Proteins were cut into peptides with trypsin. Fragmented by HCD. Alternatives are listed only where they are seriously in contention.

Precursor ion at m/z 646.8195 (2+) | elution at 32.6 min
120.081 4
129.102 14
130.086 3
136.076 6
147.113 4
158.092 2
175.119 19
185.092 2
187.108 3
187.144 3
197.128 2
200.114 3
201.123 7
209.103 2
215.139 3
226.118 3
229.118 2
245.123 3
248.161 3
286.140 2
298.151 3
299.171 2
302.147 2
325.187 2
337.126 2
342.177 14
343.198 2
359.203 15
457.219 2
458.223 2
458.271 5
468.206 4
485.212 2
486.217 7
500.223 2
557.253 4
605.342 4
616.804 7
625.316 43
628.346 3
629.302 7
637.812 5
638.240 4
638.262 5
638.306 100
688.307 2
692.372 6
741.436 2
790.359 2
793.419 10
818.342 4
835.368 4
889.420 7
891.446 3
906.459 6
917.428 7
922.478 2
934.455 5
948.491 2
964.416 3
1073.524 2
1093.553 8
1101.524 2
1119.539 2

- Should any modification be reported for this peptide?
  Yes, modified as follows: carbamylation on the N-terminus.

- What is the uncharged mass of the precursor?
  1291.624 Da, where the mass equals 2 times (m/z − 1.00728).

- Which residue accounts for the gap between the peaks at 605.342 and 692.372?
  It works out to 87.030, which fits serine (S) (residue mass 87.032).

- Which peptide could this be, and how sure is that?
  (carb)-RGNETSFVPSR, probability 0.99

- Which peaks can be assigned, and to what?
  638.31: precursor-NH3++
175.12: y1
359.20: y3
342.18: y3-NH3
793.42: y7
692.37: y6
458.27: y4
637.81: precursor-H2O++
818.34: b7-NH3
605.34: y5
835.37: b7
120.08: immonium F
200.11: b1
245.12: y2-NH3
158.09: y1-NH3
185.09: int(PS)
500.22: b4
197.13: int(VP)

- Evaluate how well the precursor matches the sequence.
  -1.9 ppm, based on a calculated m/z of 646.8207.

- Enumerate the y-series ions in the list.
  y1, y3, y4, y5, y6 and y7.

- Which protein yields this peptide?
  Myosin-11 (MYH11, P35749), residues 1930 to 1940.

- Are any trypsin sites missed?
  Missed after R1; count 1.